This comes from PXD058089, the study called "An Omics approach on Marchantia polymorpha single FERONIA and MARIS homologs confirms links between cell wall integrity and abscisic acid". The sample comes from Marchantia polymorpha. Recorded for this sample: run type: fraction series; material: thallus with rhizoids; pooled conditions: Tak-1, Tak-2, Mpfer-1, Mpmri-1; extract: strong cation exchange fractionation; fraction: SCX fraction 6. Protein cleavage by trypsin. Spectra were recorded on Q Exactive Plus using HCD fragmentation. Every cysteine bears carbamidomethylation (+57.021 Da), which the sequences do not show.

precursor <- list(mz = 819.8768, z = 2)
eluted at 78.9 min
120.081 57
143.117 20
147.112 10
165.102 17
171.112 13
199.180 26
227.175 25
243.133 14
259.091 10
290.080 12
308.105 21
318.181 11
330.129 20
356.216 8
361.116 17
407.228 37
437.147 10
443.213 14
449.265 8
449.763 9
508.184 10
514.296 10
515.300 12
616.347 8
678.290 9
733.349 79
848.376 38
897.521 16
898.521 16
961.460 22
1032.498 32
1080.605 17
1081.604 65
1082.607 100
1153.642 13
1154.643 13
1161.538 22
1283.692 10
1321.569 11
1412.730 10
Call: GIFCEAIDPNDPYK
Probability correct: 99%
Other contenders: none in contention
Modified residues: only the fixed ones; Elemental formula: C73H107N17O24S; Precursor error: -0.3 ppm; Explained intensity: 50%; Backbone bonds with an ion: 9 of 13; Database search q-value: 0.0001; Protein: Cell wall hydroxyproline-rich glycoprotein (AXG93_4448s1420, A0A176VFY8); Position in protein: 96-109; Measured neutral mass: 1637.739 Da
Interpreted peaks:
m/z 120.08: immonium F
m/z 143.12: a2
m/z 147.11: y1
m/z 171.11: b2
m/z 290.08: internal CE
m/z 308.11: internal FC
m/z 318.18: b3
m/z 361.12: internal CEA
m/z 407.23: y3
m/z 437.15: internal FCE
m/z 508.18: internal FCEA
m/z 678.29: b6
m/z 733.35: y6
m/z 848.38: y7
m/z 961.46: y8
m/z 1032.50: y9
m/z 1161.54: y10
m/z 1321.57: y11